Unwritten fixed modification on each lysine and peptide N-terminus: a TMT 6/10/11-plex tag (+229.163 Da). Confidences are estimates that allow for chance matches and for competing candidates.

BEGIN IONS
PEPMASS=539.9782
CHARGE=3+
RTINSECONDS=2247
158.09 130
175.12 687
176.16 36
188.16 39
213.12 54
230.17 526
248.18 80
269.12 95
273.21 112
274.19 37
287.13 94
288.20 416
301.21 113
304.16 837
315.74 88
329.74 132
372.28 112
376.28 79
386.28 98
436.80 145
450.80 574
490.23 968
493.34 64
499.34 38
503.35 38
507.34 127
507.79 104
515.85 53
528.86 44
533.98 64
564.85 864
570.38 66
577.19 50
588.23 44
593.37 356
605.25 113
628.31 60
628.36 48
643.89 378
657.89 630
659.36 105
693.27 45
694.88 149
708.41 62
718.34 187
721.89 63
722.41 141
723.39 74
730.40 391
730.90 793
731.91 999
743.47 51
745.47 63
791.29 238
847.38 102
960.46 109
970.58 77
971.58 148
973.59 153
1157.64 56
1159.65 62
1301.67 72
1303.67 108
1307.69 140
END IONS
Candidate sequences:
1. AKLEIDGEER (near certain)
Chemical formula: C64[13C]8H122N16[15N]2O23
Monoisotopic mass: 1616.9139 Da
Precursor mass error: -0.7 ppm
Explained intensity: 55%
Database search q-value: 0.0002
Protein's organism: Drosophila melanogaster
Annotation: y4 490.23; b6++ 564.85; y2 304.16; y1 175.12; b8++ 657.89; b4++ 450.80; cleaved tag 230.17; b7++ 593.37; y6 718.34; b9++ 722.41; b2++ 329.74; y1-NH3 158.09; b5++ 507.34; y5 605.25; b1 301.21; a1 273.21; y8 960.46; y9++ 659.36; y7 847.38; b3++ 386.28; y2-NH3 287.13; precursor-H2O+++ 533.98; y5-NH3 588.23

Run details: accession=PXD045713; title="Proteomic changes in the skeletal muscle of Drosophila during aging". Derived from Drosophila melanogaster. Protease for the digest: trypsin. The instrument in this experiment was Orbitrap Fusion; ions were fragmented by HCD.